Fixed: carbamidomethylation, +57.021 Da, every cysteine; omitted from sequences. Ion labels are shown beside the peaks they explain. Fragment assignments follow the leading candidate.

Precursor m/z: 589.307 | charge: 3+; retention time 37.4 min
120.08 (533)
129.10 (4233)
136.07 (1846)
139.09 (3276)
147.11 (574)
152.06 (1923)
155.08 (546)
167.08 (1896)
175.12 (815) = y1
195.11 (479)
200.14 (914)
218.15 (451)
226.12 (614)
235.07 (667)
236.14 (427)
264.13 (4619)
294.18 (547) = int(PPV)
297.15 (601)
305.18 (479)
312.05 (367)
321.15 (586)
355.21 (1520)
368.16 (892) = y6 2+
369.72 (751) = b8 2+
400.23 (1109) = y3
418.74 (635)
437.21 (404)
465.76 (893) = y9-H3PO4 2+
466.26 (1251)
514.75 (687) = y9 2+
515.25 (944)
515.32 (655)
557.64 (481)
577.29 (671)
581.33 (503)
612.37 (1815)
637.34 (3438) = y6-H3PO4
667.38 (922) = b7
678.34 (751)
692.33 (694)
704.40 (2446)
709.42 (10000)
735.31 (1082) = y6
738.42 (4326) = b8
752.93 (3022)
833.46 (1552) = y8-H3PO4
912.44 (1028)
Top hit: ALRPSAAAPPVPAS(ph)PQR [high]
Modifications: phosphorylation on S14
Matched intensity: 25%
Bonds covered: 5 of 16
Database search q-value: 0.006
Taxon: Homo sapiens
Measured neutral mass: 1764.899 Da
Peptide ends: one end was not made by the enzyme
Order not shown by the fragments: A1-A7, P9-V11, P12-S14, P15-Q16

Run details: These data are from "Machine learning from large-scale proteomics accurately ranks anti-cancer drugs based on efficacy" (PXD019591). Derived from Homo sapiens. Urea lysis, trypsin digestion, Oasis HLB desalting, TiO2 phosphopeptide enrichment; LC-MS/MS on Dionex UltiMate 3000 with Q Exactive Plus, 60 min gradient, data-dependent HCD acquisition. Conditions of this sample: material: cancer cell line. Peptides were produced with trypsin as the protease. Which instrument? Q Exactive Plus.